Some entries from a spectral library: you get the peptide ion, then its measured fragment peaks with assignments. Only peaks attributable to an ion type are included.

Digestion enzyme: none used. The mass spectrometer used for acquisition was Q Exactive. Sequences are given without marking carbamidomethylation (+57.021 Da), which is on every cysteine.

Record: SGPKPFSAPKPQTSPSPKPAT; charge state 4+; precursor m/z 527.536
141.103:7 internal AP-CO
155.082:6 internal GP
157.097:16 internal SP-CO
167.082:5 internal SP-H2O
169.097:16 internal AP
185.092:15 internal SP
226.119:21 internal PQ
226.155:100 internal PK
270.145:11 y3-H2O
288.156:49 y3
309.156:16 internal PQT-H2O
313.187:11 internal SPK
327.166:9 internal PQT
342.180:6 b7-H2O++
349.198:18 y7++
370.209:5 b4
403.198:6 internal PFSA
410.240:10 internal PSPK
416.251:8 y4
513.304:41 y5
552.315:6 internal PKPQT
600.337:10 y6
603.323:9 b12-NH3++
611.831:9 b12++
614.331:17 b6
628.344:9 internal PKPFSA
639.350:8 internal PKPQTS
653.353:9 b13-H2O++
679.381:10 y7-H2O
683.351:25 b7-H2O
697.389:42 y7
701.363:29 b7
772.399:43 b8
997.550:9 b10
Conf.: secure

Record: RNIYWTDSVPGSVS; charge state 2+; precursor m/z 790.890
155.082:18 internal PG
159.092:5 imm W
187.108:6 y2-H2O
205.118:4 y2
224.103:37 internal PGS-H2O
242.114:34 internal PGS
274.140:4 y3-H2O
341.182:33 internal SVPG
349.172:2 y4
384.236:2 b3
428.214:12 y5-H2O
446.225:92 y5
509.741:4 b8-H2O++
518.745:2 b8++
519.305:2 a4
547.299:8 b4
733.377:11 b5
834.422:6 b6
932.429:5 b7-NH3
949.452:42 b7
1008.490:4 a8
1018.475:19 b8-H2O
1036.485:41 b8
1107.559:100 a9
1117.542:5 b9-H2O
1135.554:96 b9
1289.626:3 b11
1358.649:9 b12-H2O
1376.662:4 b12
Conf.: secure

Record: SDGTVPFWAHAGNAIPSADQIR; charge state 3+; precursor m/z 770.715
158.093:2 y1-NH3
175.072:6 a2
175.119:6 y1
185.093:3 internal PS
203.066:12 b2
209.103:3 internal AH
217.134:7 internal PF-CO
242.077:1 b3-H2O
245.129:8 internal PF
260.088:5 b3
315.130:6 internal ADQ
343.125:42 b4-H2O
361.137:15 b4
393.709:5 y7++
416.262:16 y3
431.208:8 internal PFW
442.194:14 b5-H2O
460.206:2 b5
502.247:9 internal PFWA
602.326:3 y5
639.304:8 internal PFWAH
675.351:6 y13++
689.359:9 y6
710.340:10 internal PFWAHA
710.867:2 y14++
786.412:100 y7
899.493:9 y8
916.961:2 y17-H2O++
925.970:30 y17++
970.533:6 y9
1084.573:3 y10
1141.596:23 y11
1212.632:21 y12
1349.695:13 y13
1420.731:6 y14
Conf.: secure

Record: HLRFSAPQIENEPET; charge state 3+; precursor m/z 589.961
199.108:43 internal EP-CO
223.155:9 a2
226.083:20 internal EN-H2O
226.119:22 internal PQ
227.103:76 internal EP
231.098:24 y2-H2O
243.135:7 internal IE
244.093:15 internal EN
251.151:11 b2
328.151:37 y3-H2O
339.203:8 internal PQI
346.161:44 y3
356.699:9 b6++
373.136:7 internal ENE
405.225:15 b7++
468.248:6 internal PQIE
469.255:100 b8++
525.797:32 b9++
581.811:6 b10-NH3++
638.827:15 b11-NH3++
641.351:8 b5
647.341:29 b11++
684.396:21 a6
702.858:7 b12-H2O++
711.331:9 internal PQIENE
711.862:31 b12++
712.396:61 b6
909.506:12 a8
937.503:57 b8
1022.592:19 a9
1050.586:16 b9
1179.631:21 b10
Conf.: secure

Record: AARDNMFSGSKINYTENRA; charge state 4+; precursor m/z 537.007
216.134:20 internal SK
360.201:29 y3
489.243:27 y4
511.225:9 b5-NH3
528.253:69 b5
590.291:48 y5
598.311:12 y10++
626.819:14 y11++
631.298:72 b12-NH3++
659.294:100 b6
661.825:12 y12-NH3++
670.334:67 y12++
734.860:6 y13-H2O++
743.875:20 y13++
753.353:26 y6
778.364:12 b14++
806.362:6 b7
850.372:6 y7-NH3
867.397:96 y7
980.480:58 y8
Conf.: secure